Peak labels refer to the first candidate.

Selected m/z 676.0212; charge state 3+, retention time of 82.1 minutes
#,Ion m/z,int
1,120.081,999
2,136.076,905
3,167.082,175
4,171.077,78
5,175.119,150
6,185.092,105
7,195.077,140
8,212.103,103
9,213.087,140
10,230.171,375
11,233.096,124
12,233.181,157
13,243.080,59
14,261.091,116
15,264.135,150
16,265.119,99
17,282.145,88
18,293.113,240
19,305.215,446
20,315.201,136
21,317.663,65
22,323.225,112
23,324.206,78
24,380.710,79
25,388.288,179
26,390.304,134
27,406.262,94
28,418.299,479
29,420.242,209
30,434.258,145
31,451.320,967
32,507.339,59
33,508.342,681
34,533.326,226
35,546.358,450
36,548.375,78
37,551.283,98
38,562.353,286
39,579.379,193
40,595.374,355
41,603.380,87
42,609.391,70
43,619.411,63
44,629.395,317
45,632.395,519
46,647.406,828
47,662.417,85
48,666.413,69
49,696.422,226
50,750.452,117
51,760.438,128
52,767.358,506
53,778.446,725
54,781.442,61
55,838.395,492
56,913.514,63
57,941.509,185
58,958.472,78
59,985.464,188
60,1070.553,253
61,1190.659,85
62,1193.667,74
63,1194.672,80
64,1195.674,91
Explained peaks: 451.32 = y1, 508.34 = y2, 595.37 = y3, 696.42 = y4, 418.30 = b1, 546.36 = b2, 647.41 = b3, 778.45 = b4, 941.51 = b5, 1070.55 = b6, 629.40 = b3-H2O, 760.44 = b4-H2O, 390.30 = a1, 619.41 = a3, 750.45 = a4, 913.51 = a5, 233.10 = internal-TM, 243.08 = internal-EM-H2O, 261.09 = internal-EM, 265.12 = internal-YE-CO, 293.11 = internal-YE, 136.08 = immonium Y, 305.22 = intact tag
Proposed peptide: [TMTpro]-LQTMYEMETSGK[TMTpro] (prob. 99%)
PTMs: a TMTpro tag on the N-terminus and a TMTpro tag on K12 | Formula: C75[13C]14H146N16[15N]4O28S2 | Backbone bonds with an ion: 10 of 11 | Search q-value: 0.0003 | Neutral mass: 2025.042 Da | Residues whose order the peaks leave open: M7-E8

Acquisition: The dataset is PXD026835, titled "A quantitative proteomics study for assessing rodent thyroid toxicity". Source organism: Rattus norvegicus. Conditions of this sample: strain: Wistar (RjHan:WI), male; material: liver; fraction: 1. Enzyme: trypsin. Recorded with HCD fragmentation (instrument: Q Exactive HF).